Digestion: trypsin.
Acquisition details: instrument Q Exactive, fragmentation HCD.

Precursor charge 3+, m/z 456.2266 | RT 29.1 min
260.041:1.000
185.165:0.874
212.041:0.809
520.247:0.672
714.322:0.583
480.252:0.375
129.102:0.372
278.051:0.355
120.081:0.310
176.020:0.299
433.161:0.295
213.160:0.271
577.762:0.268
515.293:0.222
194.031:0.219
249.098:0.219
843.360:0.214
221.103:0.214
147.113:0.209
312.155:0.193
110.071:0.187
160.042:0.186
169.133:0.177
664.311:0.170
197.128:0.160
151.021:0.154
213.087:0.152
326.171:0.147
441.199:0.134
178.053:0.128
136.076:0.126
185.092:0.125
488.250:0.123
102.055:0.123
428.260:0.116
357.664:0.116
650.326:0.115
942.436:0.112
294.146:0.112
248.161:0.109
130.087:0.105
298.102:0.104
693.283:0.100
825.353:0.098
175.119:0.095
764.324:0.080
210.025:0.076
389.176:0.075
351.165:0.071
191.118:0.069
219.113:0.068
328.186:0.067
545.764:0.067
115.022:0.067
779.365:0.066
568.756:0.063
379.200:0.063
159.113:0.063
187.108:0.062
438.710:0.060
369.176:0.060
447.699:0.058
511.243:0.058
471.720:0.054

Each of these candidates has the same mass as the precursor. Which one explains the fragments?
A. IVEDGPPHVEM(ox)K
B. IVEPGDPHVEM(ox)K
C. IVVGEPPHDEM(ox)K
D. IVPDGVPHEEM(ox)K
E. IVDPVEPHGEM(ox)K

E = IVDPVEPHGEM(ox)K. Matches (b and y ions) = 4 for A, 4 for B, 4 for C, 6 for D and 11 for E.

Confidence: very high, 98%
Interpreted peaks: imm(E) at 102.055 | imm(H) at 110.071 | y1-H2O at 129.102 | y1-NH3 at 130.087 | y1 at 147.113 | a2 at 185.165 | b2 at 213.160 | y2 at 294.146 | internal-VDP at 312.155 | internal-PVE at 326.171 | b3 at 328.186 | y6^2+ at 357.664 | internal-DPVE at 441.199 | y8^2+ at 471.720 | y9-CH4SO^2+ at 488.250 | y9-H2O^2+ at 511.243 | y9^2+ at 520.247 | y10-CH4SO^2+ at 545.764 | y10-H2O^2+ at 568.756 | y10^2+ at 577.762 | y6-CH4SO at 650.326 | y6 at 714.322 | y7-CH4SO at 779.365 | y7-H2O at 825.353 | y7 at 843.360 | y8 at 942.436